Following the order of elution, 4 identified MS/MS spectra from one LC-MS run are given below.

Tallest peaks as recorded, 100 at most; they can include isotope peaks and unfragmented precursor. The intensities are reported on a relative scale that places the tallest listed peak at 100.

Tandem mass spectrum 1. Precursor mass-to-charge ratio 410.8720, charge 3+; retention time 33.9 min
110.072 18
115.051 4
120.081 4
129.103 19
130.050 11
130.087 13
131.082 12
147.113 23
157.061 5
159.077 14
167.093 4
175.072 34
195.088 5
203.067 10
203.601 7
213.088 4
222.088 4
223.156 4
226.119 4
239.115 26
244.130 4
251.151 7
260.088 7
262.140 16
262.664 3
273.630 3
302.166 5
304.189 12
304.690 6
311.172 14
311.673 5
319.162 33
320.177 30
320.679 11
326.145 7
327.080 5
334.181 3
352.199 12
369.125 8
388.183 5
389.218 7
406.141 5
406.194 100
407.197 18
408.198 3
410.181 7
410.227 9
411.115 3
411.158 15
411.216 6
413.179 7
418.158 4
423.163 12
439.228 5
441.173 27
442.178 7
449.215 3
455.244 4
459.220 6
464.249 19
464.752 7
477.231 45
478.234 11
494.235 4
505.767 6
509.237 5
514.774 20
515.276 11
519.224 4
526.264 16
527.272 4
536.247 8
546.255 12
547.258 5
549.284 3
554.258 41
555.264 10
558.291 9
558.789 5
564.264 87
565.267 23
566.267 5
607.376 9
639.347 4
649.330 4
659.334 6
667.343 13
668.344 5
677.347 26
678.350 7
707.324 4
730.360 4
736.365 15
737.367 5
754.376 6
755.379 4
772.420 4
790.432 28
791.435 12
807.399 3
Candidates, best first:
#1 DSTHLLSASGDK - 0.99
Mods: none
Calculated mass: 1229.5888 Da
Cleavages seen: 11 of 11
Stretches of unproven order: none
Peak labels: 147.11 -> y1, 262.14 -> y2, 319.16 -> y3, 406.19 -> y4, 203.60 -> y4^2+, 477.23 -> y5, 564.26 -> y6, 677.35 -> y7, 790.43 -> y8, 464.25 -> y9^2+, 514.77 -> y10^2+, 558.29 -> y11^2+, 203.07 -> b2, 441.17 -> b4, 554.26 -> b5, 667.34 -> b6, 754.38 -> b7, 129.10 -> y1-H2O, 130.09 -> y1-NH3, 244.13 -> y2-H2O, 388.18 -> y4-H2O, 195.09 -> y4-NH3^2+, 459.22 -> y5-H2O, 546.26 -> y6-H2O, 273.63 -> y6-H2O^2+, 659.33 -> y7-H2O, 772.42 -> y8-H2O, 455.24 -> y9-H2O^2+, 505.77 -> y10-H2O^2+, 549.28 -> y11-H2O^2+, 423.16 -> b4-H2O, 536.25 -> b5-H2O, 649.33 -> b6-H2O, 736.37 -> b7-H2O, 807.40 -> b8-H2O, 175.07 -> a2, 413.18 -> a4, 526.26 -> a5, 639.35 -> a6, 131.08 -> int SA-CO, 159.08 -> int SA, 223.16 -> int HL-CO, 239.12 -> int TH, 251.15 -> int HL, 260.09 -> int SGD, 326.15 -> int STH, 352.20 -> int THL, 439.23 -> int STHL, 110.07 -> imm H, 407.20 -> y4 isotope, 408.20 -> y4 2nd isotope, 442.18 -> b4 isotope, 464.75 -> y9^2+ isotope, 478.23 -> y5 isotope, 515.28 -> y10^2+ isotope, 547.26 -> y6-H2O isotope, 555.26 -> b5 isotope, 558.79 -> y11^2+ isotope, 565.27 -> y6 isotope, 566.27 -> y6 2nd isotope, 668.34 -> b6 isotope, 678.35 -> y7 isotope, 737.37 -> b7-H2O isotope, 755.38 -> b7 isotope, 791.44 -> y8 isotope

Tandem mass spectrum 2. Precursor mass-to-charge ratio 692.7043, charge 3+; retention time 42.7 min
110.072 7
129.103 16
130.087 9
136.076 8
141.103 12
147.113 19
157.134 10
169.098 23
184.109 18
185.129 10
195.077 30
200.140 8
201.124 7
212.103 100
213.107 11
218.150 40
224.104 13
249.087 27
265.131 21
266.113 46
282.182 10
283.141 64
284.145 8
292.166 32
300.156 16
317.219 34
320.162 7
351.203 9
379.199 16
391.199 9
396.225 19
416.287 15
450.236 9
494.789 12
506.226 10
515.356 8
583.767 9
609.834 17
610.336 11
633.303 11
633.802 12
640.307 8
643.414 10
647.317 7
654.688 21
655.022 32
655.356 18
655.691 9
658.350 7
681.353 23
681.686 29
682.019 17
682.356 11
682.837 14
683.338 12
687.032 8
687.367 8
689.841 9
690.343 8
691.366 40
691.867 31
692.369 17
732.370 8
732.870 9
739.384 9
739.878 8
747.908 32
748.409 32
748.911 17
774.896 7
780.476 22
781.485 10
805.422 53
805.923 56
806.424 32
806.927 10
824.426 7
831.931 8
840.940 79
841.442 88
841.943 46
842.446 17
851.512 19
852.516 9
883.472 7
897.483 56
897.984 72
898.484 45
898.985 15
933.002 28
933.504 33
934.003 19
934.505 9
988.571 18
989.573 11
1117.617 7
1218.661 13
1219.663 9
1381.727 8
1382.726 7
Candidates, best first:
#1 NPALADIYTEHAHQVVVAK - 0.99
Mods: none
Calculated mass: 2075.0800 Da
Cleavages seen: 18 of 18
Stretches of unproven order: none
Peak labels: 147.11 -> y1, 218.15 -> y2, 317.22 -> y3, 416.29 -> y4, 515.36 -> y5, 643.41 -> y6, 780.48 -> y7, 851.51 -> y8, 988.57 -> y9, 494.79 -> y9^2+, 1117.62 -> y10, 1218.66 -> y11, 609.83 -> y11^2+, 1381.73 -> y12, 747.91 -> y13^2+, 805.42 -> y14^2+, 840.94 -> y15^2+, 897.48 -> y16^2+, 933.00 -> y17^2+, 654.69 -> y18^3+, 212.10 -> b2, 283.14 -> b3, 396.23 -> b4, 129.10 -> y1-H2O, 130.09 -> y1-NH3, 200.14 -> y2-H2O, 201.12 -> y2-NH3, 831.93 -> y15-H2O^2+, 195.08 -> b2-NH3, 265.13 -> b3-H2O, 266.11 -> b3-NH3, 379.20 -> b4-NH3, 450.24 -> b5-NH3, 640.31 -> b12-NH3^2+, 184.11 -> a2, 687.03 -> prec-NH3^3+, 141.10 -> int PA-CO, 157.13 -> int AL-CO, 169.10 -> int PA, 185.13 -> int AL, 282.18 -> int PAL, 300.16 -> int LAD, 110.07 -> imm H, 136.08 -> imm Y, 213.11 -> b2 isotope, 284.15 -> b3 isotope, 610.34 -> y11^2+ isotope, 655.02 -> y18^3+ isotope, 655.36 -> y18^3+ 2nd isotope, 655.69 -> y18^3+ 3rd isotope, 687.37 -> prec-NH3^3+ isotope, 748.41 -> y13^2+ isotope, 748.91 -> y13^2+ 2nd isotope, 781.49 -> y7 isotope, 805.92 -> y14^2+ isotope, 806.42 -> y14^2+ 2nd isotope, 806.93 -> y14^2+ 3rd isotope, 841.44 -> y15^2+ isotope, 841.94 -> y15^2+ 2nd isotope, 842.45 -> y15^2+ 3rd isotope, 852.52 -> y8 isotope, 897.98 -> y16^2+ isotope, 898.48 -> y16^2+ 2nd isotope, 898.99 -> y16^2+ 3rd isotope, 933.50 -> y17^2+ isotope, 934.00 -> y17^2+ 2nd isotope, 934.51 -> y17^2+ 3rd isotope, 989.57 -> y9 isotope, 1219.66 -> y11 isotope, 1382.73 -> y12 isotope

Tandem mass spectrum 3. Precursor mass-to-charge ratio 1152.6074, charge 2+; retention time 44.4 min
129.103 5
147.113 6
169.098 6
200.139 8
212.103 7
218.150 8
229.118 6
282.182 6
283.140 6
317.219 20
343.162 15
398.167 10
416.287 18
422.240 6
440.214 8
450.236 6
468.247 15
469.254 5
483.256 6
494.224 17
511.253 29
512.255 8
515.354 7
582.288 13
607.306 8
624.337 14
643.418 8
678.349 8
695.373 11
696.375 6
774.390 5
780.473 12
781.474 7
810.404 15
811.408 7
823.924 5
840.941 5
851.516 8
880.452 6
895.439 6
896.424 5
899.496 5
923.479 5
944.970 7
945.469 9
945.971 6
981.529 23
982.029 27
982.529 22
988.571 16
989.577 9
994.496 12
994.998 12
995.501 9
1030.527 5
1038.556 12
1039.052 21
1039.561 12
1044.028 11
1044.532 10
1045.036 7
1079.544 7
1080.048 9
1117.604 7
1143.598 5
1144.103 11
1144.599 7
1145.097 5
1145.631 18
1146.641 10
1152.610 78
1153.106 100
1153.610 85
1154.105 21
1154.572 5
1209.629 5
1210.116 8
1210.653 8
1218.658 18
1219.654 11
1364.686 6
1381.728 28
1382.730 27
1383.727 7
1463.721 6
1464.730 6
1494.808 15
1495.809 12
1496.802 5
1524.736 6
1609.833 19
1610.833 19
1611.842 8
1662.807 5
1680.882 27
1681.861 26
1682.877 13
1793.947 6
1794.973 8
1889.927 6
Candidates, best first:
#1 IDNPALADIYTEHAHQVVVAK - 0.99
Mods: none
Calculated mass: 2303.1910 Da
Cleavages seen: 19 of 20
Stretches of unproven order: I1-D2
Peak labels: 147.11 -> y1, 218.15 -> y2, 317.22 -> y3, 416.29 -> y4, 515.35 -> y5, 643.42 -> y6, 780.47 -> y7, 851.52 -> y8, 988.57 -> y9, 1117.60 -> y10, 1218.66 -> y11, 1381.73 -> y12, 1494.81 -> y13, 1609.83 -> y14, 1680.88 -> y15, 840.94 -> y15^2+, 1793.95 -> y16, 981.53 -> y18^2+, 1038.56 -> y19^2+, 229.12 -> b2, 343.16 -> b3, 440.21 -> b4, 511.25 -> b5, 624.34 -> b6, 695.37 -> b7, 810.40 -> b8, 923.48 -> b9, 1524.74 -> b14, 895.44 -> b16^2+, 944.97 -> b17^2+, 994.50 -> b18^2+, 1044.03 -> b19^2+, 1079.54 -> b20^2+, 129.10 -> y1-H2O, 200.14 -> y2-H2O, 1364.69 -> y12-NH3, 494.22 -> b5-NH3, 607.31 -> b6-NH3, 678.35 -> b7-NH3, 483.26 -> a5, 1143.60 -> prec-H2O^2+, 1144.10 -> prec-NH3^2+, 1152.61 -> prec^2+, 169.10 -> int PA, 212.10 -> int NP, 282.18 -> int PAL, 283.14 -> int NPA, 398.17 -> int DNPA, 468.25 -> int PALAD, 469.25 -> int PALAD isotope, 512.26 -> b5 isotope, 696.38 -> b7 isotope, 781.47 -> y7 isotope, 811.41 -> b8 isotope, 945.47 -> b17^2+ isotope, 945.97 -> b17^2+ 2nd isotope, 982.03 -> y18^2+ isotope, 982.53 -> y18^2+ 2nd isotope, 989.58 -> y9 isotope, 995.00 -> b18^2+ isotope, 995.50 -> b18^2+ 2nd isotope, 1039.05 -> y19^2+ isotope, 1039.56 -> y19^2+ 2nd isotope, 1044.53 -> b19^2+ isotope, 1045.04 -> b19^2+ 2nd isotope, 1080.05 -> b20^2+ isotope, 1144.60 -> prec-NH3^2+ isotope, 1145.10 -> prec-NH3^2+ 2nd isotope, 1153.11 -> prec^2+ isotope, 1153.61 -> prec^2+ 2nd isotope, 1154.11 -> prec^2+ 3rd isotope, 1219.65 -> y11 isotope, 1382.73 -> y12 isotope, 1383.73 -> y12 2nd isotope, 1495.81 -> y13 isotope, 1496.80 -> y13 2nd isotope, 1610.83 -> y14 isotope, 1611.84 -> y14 2nd isotope

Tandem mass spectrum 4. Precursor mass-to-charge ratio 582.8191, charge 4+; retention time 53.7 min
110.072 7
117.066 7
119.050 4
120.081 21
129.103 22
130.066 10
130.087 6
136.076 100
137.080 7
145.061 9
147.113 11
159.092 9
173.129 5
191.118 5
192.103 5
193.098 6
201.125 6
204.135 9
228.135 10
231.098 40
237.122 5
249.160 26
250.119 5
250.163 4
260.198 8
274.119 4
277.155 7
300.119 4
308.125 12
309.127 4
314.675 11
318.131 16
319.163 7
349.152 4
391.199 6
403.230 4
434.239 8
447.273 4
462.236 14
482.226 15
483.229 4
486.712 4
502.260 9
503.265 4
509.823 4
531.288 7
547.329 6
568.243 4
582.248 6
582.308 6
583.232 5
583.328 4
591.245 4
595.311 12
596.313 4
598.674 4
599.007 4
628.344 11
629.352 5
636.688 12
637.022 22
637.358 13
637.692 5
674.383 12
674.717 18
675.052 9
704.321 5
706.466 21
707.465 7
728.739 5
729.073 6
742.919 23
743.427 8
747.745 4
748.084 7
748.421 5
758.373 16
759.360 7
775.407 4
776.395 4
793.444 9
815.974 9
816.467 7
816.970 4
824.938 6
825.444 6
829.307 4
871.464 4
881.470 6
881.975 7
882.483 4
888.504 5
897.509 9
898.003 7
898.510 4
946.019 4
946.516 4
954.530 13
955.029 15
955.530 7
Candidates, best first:
#1 SGYINYLDRNNPSKPLHVIK - 0.99
Mods: none
Calculated mass: 2327.2386 Da
Cleavages seen: 10 of 19
Stretches of unproven order: L7-N11, P12-K14, P15-V18
Peak labels: 147.11 -> y1, 260.20 -> y2, 706.47 -> y6, 509.82 -> y9^2+, 815.97 -> y14^2+, 897.51 -> y15^2+, 598.67 -> y15^3+, 954.53 -> y16^2+, 636.69 -> y16^3+, 674.38 -> y17^3+, 728.74 -> y18^3+, 747.75 -> y19^3+, 145.06 -> b2, 308.13 -> b3, 129.10 -> y1-H2O, 130.09 -> y1-NH3, 888.50 -> y15-H2O^2+, 946.02 -> y16-NH3^2+, 117.07 -> a2, 391.20 -> int YIN, 447.27 -> int PLHV, 110.07 -> imm H, 136.08 -> imm Y, 137.08 -> imm Y isotope, 309.13 -> b3 isotope, 599.01 -> y15^3+ isotope, 637.02 -> y16^3+ isotope, 637.36 -> y16^3+ 2nd isotope, 637.69 -> y16^3+ 3rd isotope, 674.72 -> y17^3+ isotope, 675.05 -> y17^3+ 2nd isotope, 707.47 -> y6 isotope, 729.07 -> y18^3+ isotope, 748.08 -> y19^3+ isotope, 748.42 -> y19^3+ 2nd isotope, 898.00 -> y15^2+ isotope, 898.51 -> y15^2+ 2nd isotope, 946.52 -> y16-NH3^2+ isotope, 955.03 -> y16^2+ isotope, 955.53 -> y16^2+ 2nd isotope

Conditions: The sample derives from Homo sapiens. Fragmentation mode: HCD.